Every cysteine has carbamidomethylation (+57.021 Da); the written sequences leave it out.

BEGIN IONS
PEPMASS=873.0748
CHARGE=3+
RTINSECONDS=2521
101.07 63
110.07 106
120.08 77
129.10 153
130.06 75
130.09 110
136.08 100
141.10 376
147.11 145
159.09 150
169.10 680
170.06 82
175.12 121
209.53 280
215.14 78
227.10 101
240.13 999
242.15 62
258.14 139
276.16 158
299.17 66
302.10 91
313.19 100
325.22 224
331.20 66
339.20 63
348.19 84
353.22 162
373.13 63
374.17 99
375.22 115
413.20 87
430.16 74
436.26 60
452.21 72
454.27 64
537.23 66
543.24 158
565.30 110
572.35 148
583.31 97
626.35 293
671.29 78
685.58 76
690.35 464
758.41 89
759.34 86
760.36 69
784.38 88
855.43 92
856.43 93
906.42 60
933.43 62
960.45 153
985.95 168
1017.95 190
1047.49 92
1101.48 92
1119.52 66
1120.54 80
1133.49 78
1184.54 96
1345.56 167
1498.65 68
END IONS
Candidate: PAALTEPEFYWQHNQDPM[+15.9949]AVEK (70%); else PAALTEPEFYWQHNQDP[+15.9949]MAVEK (30%)
Localization is not certain.
Annotated peaks (best match): 101.07 immonium Q; 110.07 immonium H; 120.08 immonium F; 129.10 y1-H2O; 130.09 y1-NH3; 136.08 immonium Y; 141.10 a2; 147.11 y1; 159.09 immonium W; 169.10 b2; 215.14 LT internal; 227.10 EP internal; 240.13 b3; 258.14 y2-H2O; 276.16 y2; 325.22 a4; 353.22 b4; 374.17 PEF internal; 375.22 y3; 436.26 b5-H2O; 454.27 b5; 537.23 PEFY internal; 565.30 b6-H2O; 583.31 b6; 626.35 y6-CH4SO; 690.35 y6; 933.43 y8; 985.95 y16-CH4SO 2+; 1017.95 y16 2+; 1047.49 y9; 1119.52 b10; 1120.54 y10-CH4SO; 1184.54 y10; 1498.65 y12

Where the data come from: The protease used was trypsin. Instrument: Q Exactive HF-X.